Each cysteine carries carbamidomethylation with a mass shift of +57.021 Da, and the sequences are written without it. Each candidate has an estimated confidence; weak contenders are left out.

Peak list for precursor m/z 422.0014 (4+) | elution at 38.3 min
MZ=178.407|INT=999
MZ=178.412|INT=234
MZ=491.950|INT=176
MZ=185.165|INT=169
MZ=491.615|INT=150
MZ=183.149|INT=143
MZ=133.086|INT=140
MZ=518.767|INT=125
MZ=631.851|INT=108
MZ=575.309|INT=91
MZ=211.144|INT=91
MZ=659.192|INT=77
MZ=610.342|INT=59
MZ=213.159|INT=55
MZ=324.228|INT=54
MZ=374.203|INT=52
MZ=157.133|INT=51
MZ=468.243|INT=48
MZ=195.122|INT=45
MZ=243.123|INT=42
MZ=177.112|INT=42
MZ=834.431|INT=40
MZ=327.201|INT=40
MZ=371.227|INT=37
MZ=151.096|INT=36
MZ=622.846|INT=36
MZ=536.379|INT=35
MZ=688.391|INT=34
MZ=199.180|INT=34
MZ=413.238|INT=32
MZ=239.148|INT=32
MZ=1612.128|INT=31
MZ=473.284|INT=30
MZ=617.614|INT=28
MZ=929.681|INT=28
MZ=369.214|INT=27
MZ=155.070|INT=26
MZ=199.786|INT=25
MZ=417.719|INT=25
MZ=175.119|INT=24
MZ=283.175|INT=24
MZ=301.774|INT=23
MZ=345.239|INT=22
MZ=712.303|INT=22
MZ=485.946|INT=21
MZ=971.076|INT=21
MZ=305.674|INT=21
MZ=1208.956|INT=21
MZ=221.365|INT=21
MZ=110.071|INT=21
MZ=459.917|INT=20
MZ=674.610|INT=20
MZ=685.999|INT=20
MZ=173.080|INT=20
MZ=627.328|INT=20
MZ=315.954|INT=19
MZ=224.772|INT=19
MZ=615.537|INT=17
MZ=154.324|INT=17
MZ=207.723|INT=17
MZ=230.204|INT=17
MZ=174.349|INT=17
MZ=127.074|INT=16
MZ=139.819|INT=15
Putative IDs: {"VLPLLLTTSHHNALR": "99%"}
Calculated monoisotopic mass: 1683.9784 Da | Error: -1.1 ppm | Intensity explained: 34%
Identified fragments: imm H (110.07), y1 (175.12), a2 (185.17), b2 (213.16), y5^2 (305.67), int LPL (324.23), y6^2 (374.20), y7^2 (417.72), y8^2 (468.24), y4 (473.28), y13^3 (491.62), y13^3 M+1 (491.95), y9^2 (518.77), b5 (536.38), y10^2 (575.31), y5 (610.34), y11-H2O^2 (622.85), y11^2 (631.85), y12^2 (688.39), y7 (834.43)

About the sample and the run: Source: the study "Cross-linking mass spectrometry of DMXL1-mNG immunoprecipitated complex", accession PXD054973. Sample species: Homo sapiens. Anti-mNG nanobody bead immunoprecipitation, on-bead DSSO cross-linking, LysC/trypsin digestion, SCX fractionation into 11 pooled fractions plus unfractionated; C18 90-min gradient, Orbitrap Fusion Lumos with FAIMS Pro, stepped HCD MS2. The digestion used trypsin. Spectra were acquired by HCD fragmentation; the instrument was Orbitrap Fusion Lumos.